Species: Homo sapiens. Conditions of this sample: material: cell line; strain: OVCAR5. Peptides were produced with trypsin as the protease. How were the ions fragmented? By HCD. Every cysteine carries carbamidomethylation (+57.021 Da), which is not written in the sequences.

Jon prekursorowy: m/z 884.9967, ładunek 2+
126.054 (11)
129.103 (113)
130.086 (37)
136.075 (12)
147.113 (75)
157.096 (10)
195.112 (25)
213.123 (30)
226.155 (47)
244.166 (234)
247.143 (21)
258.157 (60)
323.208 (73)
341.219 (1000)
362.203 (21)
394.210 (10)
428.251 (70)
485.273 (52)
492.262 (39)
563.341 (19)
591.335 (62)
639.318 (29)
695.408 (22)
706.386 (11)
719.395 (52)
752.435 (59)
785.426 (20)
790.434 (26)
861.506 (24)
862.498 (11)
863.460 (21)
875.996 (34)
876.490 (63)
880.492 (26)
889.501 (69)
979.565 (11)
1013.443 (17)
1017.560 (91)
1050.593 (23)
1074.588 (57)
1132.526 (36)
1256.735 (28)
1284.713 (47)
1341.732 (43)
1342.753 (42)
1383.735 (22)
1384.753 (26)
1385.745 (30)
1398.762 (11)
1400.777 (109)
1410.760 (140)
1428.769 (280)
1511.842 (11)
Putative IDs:
#1 RTPHVQAVQGPLGSPPK (confidence 0.99)
Modified residues: none
Formula: C78H129N25O22
Calculated mass: 1767.9744 Da
Matched intensity: 89%
Source protein: Plectin (PLEC, Q15149)
Position in protein: 112-128
Organism: Homo sapiens
Measured neutral mass: 1767.979 Da
Fragment ions:
- 129.10: y(1)-H2O
- 130.09: y(1)-NH3
- 147.11: y(1)
- 195.11: internal-PP
- 226.16: y(2)-H2O
- 244.17: y(2)
- 258.16: b(2)
- 323.21: y(3)-H2O
- 341.22: y(3)
- 428.25: y(4)
- 485.27: y(5)
- 492.26: b(4)
- 563.34: a(5)
- 591.34: b(5)
- 695.41: y(7)
- 706.39: b(14)-NH3²⁺
- 719.40: b(6)
- 752.44: y(8)
- 790.43: b(7)
- 861.51: a(8)
- 863.46: y(9)-NH3
- 876.00: precursor-H2O²⁺
- 876.49: precursor-NH3²⁺
- 880.49: y(9)
- 889.50: b(8)
- 979.57: y(10)
- 1017.56: b(9)
- 1050.59: y(11)
- 1074.59: b(10)
- 1284.71: b(12)
- 1341.73: b(13)
- 1400.78: a(14)
- 1410.76: b(14)-H2O
- 1428.77: b(14)
- 1511.84: y(15)